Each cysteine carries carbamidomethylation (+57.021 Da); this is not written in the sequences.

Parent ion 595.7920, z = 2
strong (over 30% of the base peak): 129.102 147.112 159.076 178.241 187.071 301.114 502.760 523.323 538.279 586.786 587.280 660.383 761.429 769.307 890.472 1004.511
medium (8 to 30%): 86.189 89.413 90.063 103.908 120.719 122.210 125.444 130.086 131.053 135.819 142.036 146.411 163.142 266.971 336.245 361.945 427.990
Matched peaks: y1-H2O at 129.102, y1-NH3 at 130.086, y1 at 147.112, a2 at 159.076, b2 at 187.071, b3 at 301.114, y8^2+ at 502.760, y4 at 523.323, y9^2+ at 538.279, precursor-H2O^2+ at 586.786, precursor-NH3^2+ at 587.280, y5 at 660.383, y6 at 761.429, b7 at 769.307, y7 at 890.472, y8 at 1004.511
ID: N[Deamidated]ANETHTFKK, very high, 99%
PTMs: deamidation on N1; Molecular formula: C51H79N15O18; Share of listed intensity explained: 69%; Bond coverage: 8 of 9; Observed mass: 1189.569 Da; Residues the ladder does not order: F8-K9

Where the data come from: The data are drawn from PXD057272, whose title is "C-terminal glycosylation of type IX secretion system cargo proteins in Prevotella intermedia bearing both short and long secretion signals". Organism(s): Prevotella intermedia ATCC 25611 = DSM 20706. Experimental condition: strain: ATCC 25611; medium: brain-heart infusion and tryptic soy broth with hemin, vitamin K and cysteine; time: 24 h growth. Cleaved with trypsin. These are HCD spectra acquired on Orbitrap Fusion Lumos.